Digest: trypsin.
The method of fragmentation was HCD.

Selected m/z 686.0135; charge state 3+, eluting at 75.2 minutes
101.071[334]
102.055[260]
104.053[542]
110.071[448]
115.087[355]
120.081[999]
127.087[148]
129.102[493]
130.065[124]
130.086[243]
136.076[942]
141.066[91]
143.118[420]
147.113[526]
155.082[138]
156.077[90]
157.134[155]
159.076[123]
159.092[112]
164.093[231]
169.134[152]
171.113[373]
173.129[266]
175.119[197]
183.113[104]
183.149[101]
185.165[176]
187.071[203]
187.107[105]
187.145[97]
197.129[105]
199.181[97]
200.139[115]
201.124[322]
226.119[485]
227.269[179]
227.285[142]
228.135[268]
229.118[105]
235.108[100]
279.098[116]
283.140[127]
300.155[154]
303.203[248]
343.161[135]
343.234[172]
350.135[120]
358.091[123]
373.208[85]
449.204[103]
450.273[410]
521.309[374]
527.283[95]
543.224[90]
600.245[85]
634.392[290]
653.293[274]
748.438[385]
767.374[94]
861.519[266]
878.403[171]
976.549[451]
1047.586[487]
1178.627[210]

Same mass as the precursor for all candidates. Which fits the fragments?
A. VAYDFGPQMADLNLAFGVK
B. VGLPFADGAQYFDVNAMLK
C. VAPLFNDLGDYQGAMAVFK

The peptide is VAYDFGPQMADLNLAFGVK (A). Matching the b and y ions to the spectrum gives 14 for A, 1 for B and 3 for C.

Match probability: 99%
Assigned peaks: 101.071 -> immonium Q | 104.053 -> immonium M | 120.081 -> immonium F | 127.087 -> int(GP-CO) | 129.102 -> y1-H2O | 130.086 -> y1-NH3 | 136.076 -> immonium Y | 143.118 -> a2 | 147.113 -> y1 | 155.082 -> int(GP) | 159.076 -> int(AD-CO) | 171.113 -> b2 | 187.071 -> int(AD) | 200.139 -> int(LN-CO) | 201.124 -> int(DL-CO) | 226.119 -> int(PQ) | 228.135 -> int(LN) | 229.118 -> int(DL) | 235.108 -> int(AY) | 279.098 -> int(YD) | 283.140 -> int(GPQ) | 300.155 -> int(ADL) | 303.203 -> y3 | 343.161 -> int(DLN) | 350.135 -> int(AYD) | 449.204 -> b4 | 450.273 -> y4 | 521.309 -> y5 | 543.224 -> int(PQMAD) | 634.392 -> y6 | 653.293 -> b6 | 748.438 -> y7 | 861.519 -> y8 | 878.403 -> b8 | 976.549 -> y9 | 1047.586 -> y10 | 1178.627 -> y11